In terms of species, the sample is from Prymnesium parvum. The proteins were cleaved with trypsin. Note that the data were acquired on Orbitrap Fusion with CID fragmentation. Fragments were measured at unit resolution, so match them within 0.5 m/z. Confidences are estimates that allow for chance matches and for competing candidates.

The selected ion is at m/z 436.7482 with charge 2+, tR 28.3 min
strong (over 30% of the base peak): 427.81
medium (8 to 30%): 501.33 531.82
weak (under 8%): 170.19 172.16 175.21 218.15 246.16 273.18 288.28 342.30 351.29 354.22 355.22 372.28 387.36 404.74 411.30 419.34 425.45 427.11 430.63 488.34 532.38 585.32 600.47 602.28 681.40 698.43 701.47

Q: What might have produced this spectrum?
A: GNTVNVIR (high, 99%)

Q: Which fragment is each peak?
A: y1 = 175.21, y2 = 288.28, y3 = 387.36, y4 = 501.33, y5 = 600.47, y6 = 701.47, b2 = 172.16, b3 = 273.18, b4 = 372.28, b7 = 698.43, y6-H2O++ = 342.30, b4-H2O = 354.22, parent-H2O++ = 427.81